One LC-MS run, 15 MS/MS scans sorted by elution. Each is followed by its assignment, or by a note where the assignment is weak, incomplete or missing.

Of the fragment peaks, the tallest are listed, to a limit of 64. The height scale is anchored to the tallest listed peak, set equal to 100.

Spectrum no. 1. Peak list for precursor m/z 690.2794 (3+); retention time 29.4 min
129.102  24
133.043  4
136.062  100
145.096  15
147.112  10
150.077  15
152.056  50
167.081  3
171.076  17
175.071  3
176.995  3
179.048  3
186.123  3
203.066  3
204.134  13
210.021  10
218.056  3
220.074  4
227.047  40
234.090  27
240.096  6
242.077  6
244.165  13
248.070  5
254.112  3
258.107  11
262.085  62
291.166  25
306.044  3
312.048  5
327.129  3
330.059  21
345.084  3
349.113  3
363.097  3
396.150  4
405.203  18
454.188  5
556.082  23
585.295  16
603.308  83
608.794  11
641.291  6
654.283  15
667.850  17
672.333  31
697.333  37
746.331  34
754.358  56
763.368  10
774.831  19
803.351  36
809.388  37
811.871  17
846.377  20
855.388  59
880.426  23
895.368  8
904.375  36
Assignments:
m/z 129.10: y1-H2O
m/z 133.04: imm(C(cam))
m/z 147.11: y1
m/z 175.07: internal SS
m/z 186.12: y2-H2O
m/z 203.07: internal SD
m/z 204.13: y2
m/z 220.07: internal C[Carbamidomethyl]S-CO
m/z 234.09: a2
m/z 248.07: internal C[Carbamidomethyl]S
m/z 262.09: b2
m/z 291.17: y3
m/z 327.13: internal DGGP
m/z 345.08: internal C[Carbamidomethyl]SD-H2O
m/z 349.11: b3
m/z 363.10: internal C[Carbamidomethyl]SD
m/z 454.19: y8²⁺
m/z 585.30: y6-H2O
m/z 603.31: y6
m/z 654.28: y12²⁺
m/z 672.33: y7-H3PO4
m/z 697.33: y14-H3PO4²⁺
m/z 746.33: y14²⁺
m/z 754.36: y16-H3PO4²⁺
m/z 774.83: y15²⁺
m/z 803.35: y16²⁺
m/z 809.39: y8-H3PO4
m/z 811.87: y17-H3PO4²⁺
m/z 855.39: y18-H3PO4²⁺
m/z 880.43: y9-H3PO4
m/z 895.37: y18-H2O²⁺
m/z 904.38: y18²⁺
Match: TC[Carbamidomethyl]SDGGPSSELAHS[Phospho]PTNSGK
Confidence: secure
Cleavages seen: 11 of 19
From protein: Inactive tyrosine-protein kinase PRAG1 (PRAG1, Q86YV5)
Residues the ladder does not order: T1-C2, P7-S8, S9-A12, H13-S14, P15-N17

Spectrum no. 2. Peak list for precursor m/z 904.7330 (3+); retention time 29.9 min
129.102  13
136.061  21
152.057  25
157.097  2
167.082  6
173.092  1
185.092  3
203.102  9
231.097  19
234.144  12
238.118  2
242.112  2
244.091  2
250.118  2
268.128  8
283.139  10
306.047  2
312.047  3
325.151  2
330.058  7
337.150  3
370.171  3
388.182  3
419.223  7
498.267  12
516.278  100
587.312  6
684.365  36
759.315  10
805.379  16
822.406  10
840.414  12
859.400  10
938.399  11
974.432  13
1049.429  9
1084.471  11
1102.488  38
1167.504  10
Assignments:
m/z 129.10: y1-H2O
m/z 157.10: internal PS-CO
m/z 167.08: internal PS-H2O
m/z 173.09: y3-NH3²⁺
m/z 185.09: internal PS
m/z 203.10: a2
m/z 231.10: b2
m/z 234.14: y2
m/z 244.09: internal DQ
m/z 283.14: internal PGQ
m/z 370.17: internal PGQS
m/z 388.18: internal SATQ
m/z 419.22: y4
m/z 498.27: y5-H2O
m/z 516.28: y5
m/z 587.31: y6
m/z 684.37: y7
m/z 840.41: y9-H3PO4
m/z 859.40: b7
m/z 938.40: y9
m/z 974.43: b8
m/z 1049.43: y10-NH3
m/z 1084.47: b9-H2O
m/z 1102.49: b9
m/z 1167.50: y11
Match: TEIKEEEDQPSTSATQSS[Phospho]PAPGQSK
Confidence: favoured
Other candidates: TEIKEEEDQPSTSATQS[Phospho]SPAPGQSK (outside chance)
From protein: Histone acetyltransferase p300 (EP300, Q09472)

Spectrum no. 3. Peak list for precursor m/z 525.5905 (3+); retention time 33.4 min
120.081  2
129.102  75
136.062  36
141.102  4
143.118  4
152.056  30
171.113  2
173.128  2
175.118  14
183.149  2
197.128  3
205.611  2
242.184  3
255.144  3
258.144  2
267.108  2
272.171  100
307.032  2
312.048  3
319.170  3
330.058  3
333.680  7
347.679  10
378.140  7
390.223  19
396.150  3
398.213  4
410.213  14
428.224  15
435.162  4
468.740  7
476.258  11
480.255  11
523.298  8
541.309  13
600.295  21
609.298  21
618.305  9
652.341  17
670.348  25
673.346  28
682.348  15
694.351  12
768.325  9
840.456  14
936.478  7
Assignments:
m/z 143.12: internal GI-CO
m/z 171.11: internal GI
m/z 175.12: y1
m/z 242.18: b2
m/z 255.14: y2-NH3
m/z 258.14: internal KE
m/z 267.11: internal EH
m/z 272.17: y2
m/z 319.17: b5²⁺
m/z 347.68: b6²⁺
m/z 378.14: internal EEH-H2O
m/z 396.15: internal EEH
m/z 428.22: y4-H3PO4
m/z 468.74: b8²⁺
m/z 541.31: y5-H3PO4
m/z 618.31: y11-H3PO4²⁺
m/z 670.35: y6-H3PO4
m/z 682.35: y12-H3PO4²⁺
m/z 694.35: b6
m/z 768.33: y6
m/z 840.46: y8-H3PO4
m/z 936.48: b8
Match: LKEEHGIELSS[Phospho]PR
Confidence: probable
Other candidates: LKEEHGIELS[Phospho]SPR (outside chance)
Cleavages seen: 7 of 12
From protein: Chromodomain-helicase-DNA-binding protein 2 (CHD2, O14647)
Residues the ladder does not order: L1-K2, E3-H5, L9-S11

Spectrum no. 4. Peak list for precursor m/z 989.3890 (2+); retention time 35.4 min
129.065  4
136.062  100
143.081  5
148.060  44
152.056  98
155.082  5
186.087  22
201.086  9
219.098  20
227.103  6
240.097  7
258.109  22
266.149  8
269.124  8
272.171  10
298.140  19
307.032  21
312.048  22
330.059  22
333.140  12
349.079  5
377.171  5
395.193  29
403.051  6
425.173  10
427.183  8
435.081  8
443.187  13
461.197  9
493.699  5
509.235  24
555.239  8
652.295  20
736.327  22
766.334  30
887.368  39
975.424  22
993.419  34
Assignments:
m/z 143.08: b2
m/z 148.06: y1
m/z 186.09: internal GGA
m/z 201.09: y2-H2O
m/z 219.10: y2
m/z 240.10: b3-H2O
m/z 258.11: b3
m/z 266.15: internal PPA
m/z 298.14: internal PAE
m/z 333.14: y4
m/z 395.19: internal PPAE
m/z 427.18: internal PEAE
m/z 443.19: y5-H2O
m/z 461.20: y5
m/z 509.24: internal PPAEN
m/z 555.24: internal PEAEQ
m/z 652.30: b7
m/z 766.33: b8
m/z 887.37: y9
m/z 993.42: b11-H3PO4
Match: AADPPAENSS[Phospho]APEAEQGGAE
Confidence: uncertain
Other candidates: AADPPAENS[Phospho]SAPEAEQGGAE (outside chance)
From protein: Y-box-binding protein 1 (YBX1, P67809)

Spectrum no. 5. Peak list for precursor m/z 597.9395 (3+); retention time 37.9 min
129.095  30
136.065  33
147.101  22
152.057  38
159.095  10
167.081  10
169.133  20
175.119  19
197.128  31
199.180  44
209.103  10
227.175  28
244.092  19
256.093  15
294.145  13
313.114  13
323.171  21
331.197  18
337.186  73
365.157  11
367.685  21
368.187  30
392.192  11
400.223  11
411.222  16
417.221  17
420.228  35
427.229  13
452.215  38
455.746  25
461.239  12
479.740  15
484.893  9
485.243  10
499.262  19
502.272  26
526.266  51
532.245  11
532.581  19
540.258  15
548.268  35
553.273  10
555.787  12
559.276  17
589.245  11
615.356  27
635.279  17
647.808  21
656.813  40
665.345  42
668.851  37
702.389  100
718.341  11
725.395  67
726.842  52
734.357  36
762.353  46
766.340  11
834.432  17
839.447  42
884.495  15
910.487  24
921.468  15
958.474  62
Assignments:
m/z 175.12: y1
m/z 411.22: y7-H2O²⁺
m/z 420.23: y7²⁺
m/z 455.75: y8²⁺
m/z 485.24: y4-NH3
m/z 502.27: y4
m/z 555.79: y10²⁺
m/z 615.36: y5
m/z 647.81: y12-H2O²⁺
m/z 656.81: y12²⁺
m/z 702.39: y6
m/z 726.84: y14-H3PO4²⁺
m/z 839.45: y7
m/z 910.49: y8
Match: QLS[Phospho]ADSAEAHSLNVNR
Confidence: favoured
Other candidates: QLSADS[Phospho]AEAHSLNVNR (outside chance)
From protein: Serine/threonine-protein kinase SIK3 (SIK3, Q9Y2K2)

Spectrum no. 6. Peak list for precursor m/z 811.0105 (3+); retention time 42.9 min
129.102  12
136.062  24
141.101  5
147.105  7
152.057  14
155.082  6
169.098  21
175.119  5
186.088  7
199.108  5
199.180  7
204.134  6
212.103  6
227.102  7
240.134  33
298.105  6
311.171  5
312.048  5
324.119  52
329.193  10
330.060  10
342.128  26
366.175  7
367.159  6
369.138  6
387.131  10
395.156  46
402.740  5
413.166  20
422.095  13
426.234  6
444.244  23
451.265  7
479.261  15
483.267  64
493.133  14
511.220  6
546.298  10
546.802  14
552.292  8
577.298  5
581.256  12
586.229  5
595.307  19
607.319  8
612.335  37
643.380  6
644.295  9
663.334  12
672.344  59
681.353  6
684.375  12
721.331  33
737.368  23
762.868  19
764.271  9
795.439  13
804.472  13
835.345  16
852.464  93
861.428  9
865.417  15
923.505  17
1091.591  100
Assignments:
m/z 175.12: y1
m/z 186.09: b3
m/z 212.10: internal GPG
m/z 329.19: y3
m/z 366.18: internal PGPGG
m/z 387.13: internal EC[Carbamidomethyl]P
m/z 479.26: internal PGPGGL
m/z 483.27: y5
m/z 552.29: y6-H3PO4
m/z 586.23: b7-H2O
m/z 595.31: y13-H3PO4²⁺
m/z 644.30: y13²⁺
m/z 672.34: y15-H3PO4²⁺
m/z 721.33: y15²⁺
m/z 737.37: y8-H3PO4
m/z 764.27: b8
m/z 835.35: y8
Match: AGGMSAEC[Carbamidomethyl]PEPGPGGLQGQS[Phospho]PGPGR
Confidence: probable
Cleavages seen: 8 of 24
From protein: Protein spinster homolog 3 (SPNS3, Q6ZMD2)
Residues the ladder does not order: A1-G3, M4-C8, P9-E10, P11-G12, P13-Q17, G18-S20, P21-G22, P23-G24

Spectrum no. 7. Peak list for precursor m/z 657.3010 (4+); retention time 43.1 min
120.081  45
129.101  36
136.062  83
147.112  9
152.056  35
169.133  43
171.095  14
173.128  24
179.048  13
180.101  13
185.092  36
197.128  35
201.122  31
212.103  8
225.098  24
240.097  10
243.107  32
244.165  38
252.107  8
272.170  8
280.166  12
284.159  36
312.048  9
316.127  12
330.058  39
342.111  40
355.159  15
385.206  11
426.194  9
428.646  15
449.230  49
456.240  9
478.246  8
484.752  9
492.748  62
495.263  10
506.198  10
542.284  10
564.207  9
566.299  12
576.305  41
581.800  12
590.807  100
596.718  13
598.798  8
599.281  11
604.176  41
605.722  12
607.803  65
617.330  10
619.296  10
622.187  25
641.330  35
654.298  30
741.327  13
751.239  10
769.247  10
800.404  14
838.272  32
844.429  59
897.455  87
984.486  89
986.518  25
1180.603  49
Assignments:
m/z 120.08: imm(F)
m/z 129.10: y1-H2O
m/z 147.11: y1
m/z 169.13: internal PV-CO
m/z 171.10: y3-NH3²⁺
m/z 173.13: internal TV-CO
m/z 185.09: internal SP
m/z 197.13: internal PV
m/z 201.12: internal TV
m/z 212.10: internal NP
m/z 225.10: b2
m/z 244.17: y2
m/z 252.11: internal HN
m/z 284.16: internal PVS
m/z 385.21: internal TPVS
m/z 428.65: b7²⁺
m/z 449.23: y8²⁺
m/z 478.25: y4-NH3
m/z 492.75: y9²⁺
m/z 495.26: y4
m/z 542.28: y10²⁺
m/z 564.21: b10-H2O²⁺
m/z 566.30: y5
m/z 581.80: y11-H2O²⁺
m/z 590.81: y11²⁺
m/z 604.18: b5-H2O
m/z 622.19: b5
m/z 641.33: y12²⁺
m/z 654.30: internal PSFAHN
m/z 751.24: b6-H2O
m/z 769.25: b6
m/z 800.40: y7
m/z 838.27: b7-H2O
m/z 897.46: y8
m/z 984.49: y9
m/z 1180.60: y11
Match: HSS[Phospho]ETFSSTTTVTPVSPSFAHNPK
Confidence: probable
Other candidates: HS[Phospho]SETFSSTTTVTPVSPSFAHNPK (outside chance)
Cleavages seen: 14 of 23
From protein: Insulin receptor substrate 2 (IRS2, Q9Y4H2)
Residues the ladder does not order: H1-S2, S3-T5, S8-V12, S18-F19, H21-N22

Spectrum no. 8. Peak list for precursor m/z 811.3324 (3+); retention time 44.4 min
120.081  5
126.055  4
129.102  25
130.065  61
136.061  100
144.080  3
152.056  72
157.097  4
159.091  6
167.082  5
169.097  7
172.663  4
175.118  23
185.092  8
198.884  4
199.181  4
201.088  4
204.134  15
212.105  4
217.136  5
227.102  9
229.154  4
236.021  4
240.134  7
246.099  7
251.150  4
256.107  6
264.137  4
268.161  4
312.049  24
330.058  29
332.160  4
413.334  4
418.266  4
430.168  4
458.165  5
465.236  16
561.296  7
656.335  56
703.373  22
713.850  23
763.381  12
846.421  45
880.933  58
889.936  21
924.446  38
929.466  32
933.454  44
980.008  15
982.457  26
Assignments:
m/z 159.09: imm(W)
m/z 175.12: y1
m/z 256.11: b2-H3PO4
m/z 458.17: b4-H3PO4
m/z 465.24: y9²⁺
m/z 561.30: y5
m/z 656.34: y12²⁺
m/z 703.37: y7
m/z 713.85: y13²⁺
m/z 763.38: y14²⁺
m/z 846.42: y16-H3PO4²⁺
m/z 889.94: y17-H3PO4²⁺
m/z 929.47: y9
m/z 933.45: y18-H3PO4²⁺
Match: S[Phospho]WDSSS[Phospho]PVDRPEPEAASPTTR
Confidence: secure
Cleavages seen: 7 of 20
From protein: Zinc finger C3HC-type protein 1 (ZC3HC1, Q86WB0)
Residues the ladder does not order: S1-P7, R10-E12, P13-E14, S17-T20

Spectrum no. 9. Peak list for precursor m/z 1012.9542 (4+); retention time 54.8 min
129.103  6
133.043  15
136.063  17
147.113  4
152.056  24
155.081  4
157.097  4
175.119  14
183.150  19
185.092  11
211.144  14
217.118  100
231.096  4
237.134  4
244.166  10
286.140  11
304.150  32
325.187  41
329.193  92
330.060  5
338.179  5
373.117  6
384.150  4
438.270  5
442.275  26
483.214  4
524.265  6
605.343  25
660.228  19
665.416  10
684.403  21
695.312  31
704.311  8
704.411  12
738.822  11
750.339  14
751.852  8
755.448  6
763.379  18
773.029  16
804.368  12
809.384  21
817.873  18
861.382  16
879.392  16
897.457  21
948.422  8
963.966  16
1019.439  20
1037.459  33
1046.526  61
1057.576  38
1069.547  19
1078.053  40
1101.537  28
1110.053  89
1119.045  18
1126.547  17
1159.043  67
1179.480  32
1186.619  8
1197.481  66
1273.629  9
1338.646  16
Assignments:
m/z 129.10: y1-H2O
m/z 133.04: imm(C(cam))
m/z 147.11: y1
m/z 157.10: y3-H3PO4²⁺
m/z 244.17: y2
m/z 325.19: internal PLN
m/z 438.27: internal PLNL
m/z 665.42: y6-H3PO4
m/z 695.31: b13-H2O²⁺
m/z 704.31: b13²⁺
m/z 750.34: b7
m/z 763.38: y6
m/z 817.87: b15²⁺
m/z 861.38: b8-H2O
m/z 879.39: b8
m/z 948.42: b26³⁺
m/z 1019.44: b10-H2O
m/z 1037.46: b10
m/z 1159.04: y20-H3PO4²⁺
m/z 1179.48: b11-H2O
m/z 1197.48: b11
Match: EGPTDHLESAC[Carbamidomethyl]PLNLPLQNNHTAADM[Oxidation]YLS[Phospho]PVRS[Phospho]PK
Confidence: uncertain
Other candidates: EGPTDHLESAC[Carbamidomethyl]PLNLPLQNNHTAADM[Oxidation]Y[Phospho]LSPVRS[Phospho]PK (outside chance); EGPTDHLESAC[Carbamidomethyl]PLNLPLQNNHT[Phospho]AADM[Oxidation]YLSPVRS[Phospho]PK (outside chance)
From protein: Retinoblastoma-associated protein (RB1, P06400)

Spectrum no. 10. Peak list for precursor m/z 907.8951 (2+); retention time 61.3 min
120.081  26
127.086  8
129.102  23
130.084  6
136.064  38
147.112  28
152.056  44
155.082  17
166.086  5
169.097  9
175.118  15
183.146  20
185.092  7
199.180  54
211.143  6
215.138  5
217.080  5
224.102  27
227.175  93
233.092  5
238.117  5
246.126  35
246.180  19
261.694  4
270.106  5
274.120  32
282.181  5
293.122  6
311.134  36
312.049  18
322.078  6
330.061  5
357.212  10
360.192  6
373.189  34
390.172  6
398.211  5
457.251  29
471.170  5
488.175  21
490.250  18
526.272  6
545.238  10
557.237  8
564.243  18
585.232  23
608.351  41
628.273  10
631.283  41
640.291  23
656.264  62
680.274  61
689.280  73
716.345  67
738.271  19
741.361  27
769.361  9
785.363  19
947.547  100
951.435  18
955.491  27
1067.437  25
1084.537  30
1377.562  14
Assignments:
m/z 129.10: y1-H2O
m/z 130.08: y1-NH3
m/z 147.11: y1
m/z 199.18: a2
m/z 227.18: b2
m/z 246.18: y2
m/z 357.21: y3-H2O
m/z 471.17: internal PEDE
m/z 490.25: y4
m/z 689.28: y13-H3PO4²⁺
m/z 716.35: y6
m/z 738.27: y13²⁺
m/z 785.36: y7-H3PO4
m/z 1377.56: y13-H3PO4
Match: LLLPGSS[Phospho]PSS[Phospho]PEDEVK
Confidence: favoured
Other candidates: LLLPGS[Phospho]SPSS[Phospho]PEDEVK (outside chance)
From protein: Protein furry homolog (FRY, Q5TBA9)

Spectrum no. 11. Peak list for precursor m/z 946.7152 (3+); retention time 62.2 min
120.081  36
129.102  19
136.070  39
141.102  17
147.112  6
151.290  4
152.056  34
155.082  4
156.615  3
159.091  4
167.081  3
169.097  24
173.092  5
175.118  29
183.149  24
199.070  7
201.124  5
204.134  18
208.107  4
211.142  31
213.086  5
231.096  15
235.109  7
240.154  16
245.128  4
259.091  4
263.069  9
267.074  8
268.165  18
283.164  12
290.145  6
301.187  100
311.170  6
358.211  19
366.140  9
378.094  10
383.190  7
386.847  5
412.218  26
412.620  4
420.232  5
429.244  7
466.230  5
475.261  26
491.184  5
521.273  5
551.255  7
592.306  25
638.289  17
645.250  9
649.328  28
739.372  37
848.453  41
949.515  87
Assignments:
m/z 120.08: imm(F)
m/z 129.10: y1-H2O
m/z 147.11: y1
m/z 155.08: internal PG
m/z 169.10: b2-H3PO4
m/z 183.15: internal PL-CO
m/z 204.13: y2
m/z 211.14: internal PL
m/z 263.07: internal DM[Oxidation]
m/z 267.07: b2
m/z 268.17: b3-H3PO4
m/z 301.19: y3
m/z 358.21: internal PLF
m/z 366.14: b3
m/z 378.09: internal DM[Oxidation]D
m/z 383.19: b4-H3PO4
m/z 412.22: y4-NH3
m/z 429.24: y4
m/z 475.26: y8²⁺
m/z 521.27: internal PLFY
m/z 592.31: y5
m/z 645.25: b6-H3PO4
m/z 739.37: y6
m/z 949.52: y8
Match: S[Phospho]VVDM[Oxidation]DLDDTDDGDDNAPLFYQPGK
Confidence: probable
Cleavages seen: 9 of 24
From protein: E3 ubiquitin-protein ligase UBR5 (UBR5, O95071)
Residues the ladder does not order: S1-V2, D4-A17, P18-L19

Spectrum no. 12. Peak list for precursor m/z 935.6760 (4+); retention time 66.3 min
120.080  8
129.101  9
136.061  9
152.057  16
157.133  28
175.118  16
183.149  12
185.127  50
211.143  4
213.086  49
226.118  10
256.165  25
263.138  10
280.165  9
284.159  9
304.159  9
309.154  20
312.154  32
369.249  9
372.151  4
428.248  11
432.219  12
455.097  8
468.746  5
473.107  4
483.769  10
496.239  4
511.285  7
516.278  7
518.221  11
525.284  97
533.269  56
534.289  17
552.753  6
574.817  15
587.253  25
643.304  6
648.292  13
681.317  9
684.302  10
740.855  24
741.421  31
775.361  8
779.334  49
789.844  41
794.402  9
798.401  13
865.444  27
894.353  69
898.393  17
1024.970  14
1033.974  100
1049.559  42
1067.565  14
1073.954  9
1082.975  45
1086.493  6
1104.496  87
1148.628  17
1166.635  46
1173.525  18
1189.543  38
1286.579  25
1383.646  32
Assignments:
m/z 120.08: imm(F)
m/z 157.13: a2
m/z 175.12: y1
m/z 183.15: internal PL-CO
m/z 185.13: b2
m/z 211.14: internal PL
m/z 213.09: internal PD
m/z 226.12: internal PQ
m/z 256.17: b3
m/z 284.16: internal VPS
m/z 304.16: y2
m/z 312.15: internal VPD
m/z 369.25: b4
m/z 428.25: internal ALKD
m/z 432.22: y3
m/z 483.77: b9²⁺
m/z 496.24: internal PDVPS
m/z 518.22: internal PSFGE
m/z 525.28: b10-H2O²⁺
m/z 533.27: y4
m/z 534.29: b10²⁺
m/z 552.75: y9²⁺
m/z 574.82: b11-H2O²⁺
m/z 587.25: y10-H3PO4²⁺
m/z 643.30: internal PDVPSF
m/z 648.29: y5
m/z 740.86: y13-H3PO4²⁺
m/z 741.42: b7
m/z 779.33: y6
m/z 789.84: y13²⁺
m/z 894.35: y7
m/z 1049.56: b10-H2O
m/z 1067.57: b10
m/z 1082.98: y19-H3PO4²⁺
m/z 1086.49: y9-H2O
m/z 1104.50: y9
m/z 1148.63: b11-H2O
m/z 1166.64: b11
m/z 1173.53: y10-H3PO4
m/z 1383.65: y12-H3PO4
Match: LAALKDEPQTVPDVPSFGES[Phospho]PPLS[Phospho]PIDMDTQER
Confidence: favoured
Other candidates: LAALKDEPQTVPDVPS[Phospho]FGESPPLS[Phospho]PIDMDTQER (outside chance)
From protein: Transcription factor JunD (JUND, P17535)

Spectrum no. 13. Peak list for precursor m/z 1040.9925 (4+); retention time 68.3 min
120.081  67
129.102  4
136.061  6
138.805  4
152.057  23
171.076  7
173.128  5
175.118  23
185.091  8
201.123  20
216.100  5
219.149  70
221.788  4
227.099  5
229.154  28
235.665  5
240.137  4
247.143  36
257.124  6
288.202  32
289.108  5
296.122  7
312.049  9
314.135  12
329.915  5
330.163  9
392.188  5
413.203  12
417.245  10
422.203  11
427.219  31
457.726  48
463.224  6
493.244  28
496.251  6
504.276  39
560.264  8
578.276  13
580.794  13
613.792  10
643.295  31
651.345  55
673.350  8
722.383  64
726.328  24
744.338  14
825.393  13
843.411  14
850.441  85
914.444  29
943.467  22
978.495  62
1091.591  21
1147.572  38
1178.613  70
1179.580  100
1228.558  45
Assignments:
m/z 120.08: imm(F)
m/z 173.13: internal TV-CO
m/z 175.12: y1
m/z 185.09: internal PS
m/z 201.12: internal TV
m/z 219.15: a2
m/z 247.14: b2
m/z 257.12: internal QQ
m/z 288.20: y2
m/z 296.12: internal PSE-H2O
m/z 314.14: internal PSE
m/z 330.16: internal SEI
m/z 417.25: y3
m/z 427.22: internal PSEI
m/z 504.28: y4
m/z 560.26: b5
m/z 643.30: y17³⁺
m/z 651.35: y5
m/z 673.35: b6
m/z 722.38: y6
m/z 850.44: y7
m/z 978.50: y8
m/z 1091.59: y9
m/z 1178.61: y10
m/z 1179.58: y22-H3PO4²⁺
m/z 1228.56: y22²⁺
Match: VFPSEITDTVAASTAQSPGM[Oxidation]NLSHS[Phospho]ASSLSLQQAFSELR
Confidence: outside chance
Other candidates: VFPSEITDTVAASTAQSPGM[Oxidation]NLSHSAS[Phospho]SLSLQQAFSELR (outside chance); VFPSEITDTVAASTAQSPGM[Oxidation]NLS[Phospho]HSASSLSLQQAFSELR (outside chance); VFPSEITDTVAASTAQSPGM[Oxidation]NLSHSASS[Phospho]LSLQQAFSELR (outside chance)
From protein: Serine/threonine-protein kinase WNK1 (WNK1, Q9H4A3)

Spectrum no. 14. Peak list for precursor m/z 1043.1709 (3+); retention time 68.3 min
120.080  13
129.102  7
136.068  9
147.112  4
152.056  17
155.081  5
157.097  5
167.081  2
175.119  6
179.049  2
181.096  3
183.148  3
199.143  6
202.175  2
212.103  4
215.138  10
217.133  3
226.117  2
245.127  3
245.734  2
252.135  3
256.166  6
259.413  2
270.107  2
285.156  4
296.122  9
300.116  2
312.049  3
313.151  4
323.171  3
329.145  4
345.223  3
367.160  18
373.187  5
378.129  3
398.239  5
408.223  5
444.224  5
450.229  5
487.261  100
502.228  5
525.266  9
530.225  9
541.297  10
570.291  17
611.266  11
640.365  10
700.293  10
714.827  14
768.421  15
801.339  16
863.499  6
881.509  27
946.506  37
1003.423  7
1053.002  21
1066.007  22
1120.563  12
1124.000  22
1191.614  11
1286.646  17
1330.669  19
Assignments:
m/z 120.08: imm(F)
m/z 129.10: internal GV-CO
m/z 155.08: internal PG
m/z 157.10: internal GV
m/z 175.12: y1
m/z 199.14: b2
m/z 212.10: internal PGG
m/z 215.14: internal TL
m/z 252.14: internal PPG
m/z 270.11: internal PGD
m/z 285.16: internal GVQ
m/z 313.15: internal TPGG
m/z 329.15: internal GDGV
m/z 367.16: internal PPGD
m/z 398.24: internal GVQL
m/z 487.26: y5
m/z 530.23: internal PPGDY
m/z 541.30: b6
m/z 640.37: b7
m/z 714.83: y14²⁺
m/z 768.42: b8
m/z 863.50: b9-H2O
m/z 881.51: b9
m/z 1003.42: y9
m/z 1124.00: y22²⁺
m/z 1330.67: y14-H3PO4
Match: VVLGDGVQLPPGDYSTTPGGTLFSTT[Phospho]PGGTR
Confidence: favoured
Other candidates: VVLGDGVQLPPGDYSTTPGGTLFS[Phospho]TTPGGTR (outside chance); VVLGDGVQLPPGDYSTTPGGTLFST[Phospho]TPGGTR (outside chance)
From protein: Eukaryotic translation initiation factor 4E-binding protein 1 (EIF4EBP1, Q13541)

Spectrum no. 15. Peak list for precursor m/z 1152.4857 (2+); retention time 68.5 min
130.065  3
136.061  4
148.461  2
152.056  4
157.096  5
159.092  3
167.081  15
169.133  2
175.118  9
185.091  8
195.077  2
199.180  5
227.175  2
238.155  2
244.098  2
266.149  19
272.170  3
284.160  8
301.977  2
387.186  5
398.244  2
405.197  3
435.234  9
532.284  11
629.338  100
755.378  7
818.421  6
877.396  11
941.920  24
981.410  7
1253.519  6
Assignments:
m/z 159.09: imm(W)
m/z 175.12: y1
m/z 199.18: a2
m/z 227.18: b2
m/z 435.23: y3
m/z 532.28: y4
m/z 629.34: y5
m/z 755.38: y7-H3PO4
m/z 981.41: y9
Match: LLPS[Phospho]VWSESEDGAGS[Phospho]PPPYR
Confidence: uncertain
Other candidates: LLPSVWS[Phospho]ESEDGAGS[Phospho]PPPYR (outside chance); LLPSVWSES[Phospho]EDGAGS[Phospho]PPPYR (outside chance)
From protein: Methyl-CpG-binding domain protein 1 (MBD1, Q9UIS9)

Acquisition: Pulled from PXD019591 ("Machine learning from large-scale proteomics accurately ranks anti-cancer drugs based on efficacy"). The sample was prepared from Homo sapiens. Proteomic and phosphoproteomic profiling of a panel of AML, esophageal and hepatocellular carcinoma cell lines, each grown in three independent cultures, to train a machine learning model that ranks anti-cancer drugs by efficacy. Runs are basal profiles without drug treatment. Cleavage enzyme: trypsin. The mass spectrometer was Q Exactive Plus.